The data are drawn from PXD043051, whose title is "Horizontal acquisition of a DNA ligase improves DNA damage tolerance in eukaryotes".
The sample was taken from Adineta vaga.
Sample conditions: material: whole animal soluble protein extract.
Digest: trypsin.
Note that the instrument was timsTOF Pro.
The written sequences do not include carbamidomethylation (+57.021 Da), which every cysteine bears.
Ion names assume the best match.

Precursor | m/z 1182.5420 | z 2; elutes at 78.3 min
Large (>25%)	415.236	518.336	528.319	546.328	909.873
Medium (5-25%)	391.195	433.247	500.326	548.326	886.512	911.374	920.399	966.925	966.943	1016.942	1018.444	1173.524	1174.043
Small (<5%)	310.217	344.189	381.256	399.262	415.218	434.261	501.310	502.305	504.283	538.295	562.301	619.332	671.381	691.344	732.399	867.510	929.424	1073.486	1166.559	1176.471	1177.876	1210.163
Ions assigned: 391.20 = y3 | 399.26 = internal AITI | 415.24 = b4-18 | 433.25 = b4 | 504.28 = y4 | 518.34 = a5 | 528.32 = b5-18 | 546.33 = b5 | 867.51 = b8-18 | 909.87 = y16^2 | 920.40 = y8 | 1016.94 = y18^2 | 1073.49 = y19^2 | 1173.52 = p-18^2 | 1174.04 = p-17^2
What it could be:
1. FAITIPIEGEEDEDDEGISER: 90%
Mass error: +1.8 ppm | Bond coverage: 7 of 20 | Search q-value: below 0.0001 | Precursor neutral mass: 2363.069 Da | Order not shown by the fragments: F1-A2, P6-E13, D14-G17, S19-R21